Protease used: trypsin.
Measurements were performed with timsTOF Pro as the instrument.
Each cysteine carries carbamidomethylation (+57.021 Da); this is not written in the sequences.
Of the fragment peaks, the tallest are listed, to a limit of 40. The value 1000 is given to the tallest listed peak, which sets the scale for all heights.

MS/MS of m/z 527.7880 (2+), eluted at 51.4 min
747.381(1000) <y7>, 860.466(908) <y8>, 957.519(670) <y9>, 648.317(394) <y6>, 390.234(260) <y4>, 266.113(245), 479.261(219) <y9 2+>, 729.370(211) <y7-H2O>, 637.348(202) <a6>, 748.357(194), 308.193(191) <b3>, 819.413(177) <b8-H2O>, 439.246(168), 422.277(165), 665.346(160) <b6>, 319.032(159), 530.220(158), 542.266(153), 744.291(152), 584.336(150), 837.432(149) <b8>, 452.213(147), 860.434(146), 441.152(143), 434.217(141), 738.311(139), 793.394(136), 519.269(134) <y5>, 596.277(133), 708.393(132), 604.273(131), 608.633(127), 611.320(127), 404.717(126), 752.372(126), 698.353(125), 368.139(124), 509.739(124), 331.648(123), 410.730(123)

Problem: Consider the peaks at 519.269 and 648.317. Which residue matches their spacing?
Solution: The difference is 129.048, which corresponds to glutamate (E), residue mass 129.043.

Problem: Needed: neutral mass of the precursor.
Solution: It is 1053.561 Da, since (m/z − 1.00728) × 2 gives that value.

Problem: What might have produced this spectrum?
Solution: PPLVEEATAK, 99%

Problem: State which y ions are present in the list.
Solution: y4, y5, y6, y7, y8 and y9.

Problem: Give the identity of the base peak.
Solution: The ion at m/z 747.381 is y7, corresponding to the last 7 residues (VEEATAK), charge 1+.

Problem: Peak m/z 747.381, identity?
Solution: The signal at m/z 747.381 is annotated y7: the last 7 residues (VEEATAK), charge 1+.

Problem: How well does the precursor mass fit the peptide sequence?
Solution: Using the theoretical m/z of 527.7926, one obtains an error of -8.7 ppm.